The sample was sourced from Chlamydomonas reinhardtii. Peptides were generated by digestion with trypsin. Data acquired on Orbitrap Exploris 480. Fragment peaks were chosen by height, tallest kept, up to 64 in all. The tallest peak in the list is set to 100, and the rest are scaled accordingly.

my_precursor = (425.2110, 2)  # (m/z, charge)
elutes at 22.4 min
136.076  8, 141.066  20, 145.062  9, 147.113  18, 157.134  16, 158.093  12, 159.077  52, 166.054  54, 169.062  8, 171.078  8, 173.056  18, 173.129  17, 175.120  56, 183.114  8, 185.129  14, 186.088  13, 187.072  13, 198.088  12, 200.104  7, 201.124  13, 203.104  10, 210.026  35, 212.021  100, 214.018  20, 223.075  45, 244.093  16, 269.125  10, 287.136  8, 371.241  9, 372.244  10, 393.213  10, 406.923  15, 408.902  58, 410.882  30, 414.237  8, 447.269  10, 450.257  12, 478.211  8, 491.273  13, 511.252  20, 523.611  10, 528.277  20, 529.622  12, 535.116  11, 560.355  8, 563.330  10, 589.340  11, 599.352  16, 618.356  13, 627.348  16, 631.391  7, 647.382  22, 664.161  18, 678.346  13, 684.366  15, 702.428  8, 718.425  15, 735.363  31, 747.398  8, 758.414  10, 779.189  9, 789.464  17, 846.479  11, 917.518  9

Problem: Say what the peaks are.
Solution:
y(2)-CH4SO	159.077
y(1)	166.054
y(2)	223.075
precursor-CH4SO++	393.213
b(4)	414.237
b(5)-NH3	511.252
b(5)	528.277
a(6)	599.352
b(6)	627.348
b(7)	684.366

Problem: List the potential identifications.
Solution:
1) KGDLNVGM(ox) (firm)